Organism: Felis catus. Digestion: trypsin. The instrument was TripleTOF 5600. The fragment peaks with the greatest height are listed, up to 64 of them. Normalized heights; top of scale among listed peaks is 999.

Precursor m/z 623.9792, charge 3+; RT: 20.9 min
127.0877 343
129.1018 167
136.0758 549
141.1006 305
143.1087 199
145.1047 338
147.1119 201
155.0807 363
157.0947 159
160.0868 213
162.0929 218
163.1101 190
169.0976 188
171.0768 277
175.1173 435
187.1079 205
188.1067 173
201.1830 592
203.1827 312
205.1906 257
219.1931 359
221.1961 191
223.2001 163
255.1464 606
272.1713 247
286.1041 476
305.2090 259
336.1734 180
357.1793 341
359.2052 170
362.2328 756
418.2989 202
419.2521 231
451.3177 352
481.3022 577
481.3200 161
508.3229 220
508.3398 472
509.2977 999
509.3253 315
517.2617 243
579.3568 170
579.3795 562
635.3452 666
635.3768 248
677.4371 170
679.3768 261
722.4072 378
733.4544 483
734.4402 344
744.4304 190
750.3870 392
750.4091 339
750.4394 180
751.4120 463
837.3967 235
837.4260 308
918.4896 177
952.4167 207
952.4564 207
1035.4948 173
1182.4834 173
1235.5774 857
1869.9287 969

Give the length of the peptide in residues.
Number of residues: 13.

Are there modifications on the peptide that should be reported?
Yes. What should be reported: an iTRAQ 8-plex tag on the N-terminus.

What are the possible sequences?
{"(+304.21)-LNRDDDSDLYSPR": "99%"}

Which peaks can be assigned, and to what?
{"b(8)": 1235.5774, "y(5)": 635.3452, "y(2)-NH3": 255.1464, "imm Y": 136.0758, "y(1)": 175.1173, "y(6)": 750.3870, "whole tag": 305.2090, "y(2)": 272.1713, "b(6)²⁺": 517.2617, "y(7)": 837.3967, "y(8)": 952.4167, "b(1)": 418.2989, "b(5)": 918.4896, "y(10)": 1182.4834, "y(3)": 359.2052}

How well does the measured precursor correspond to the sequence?
Calculated m/z: 623.9797; error: -0.7 ppm.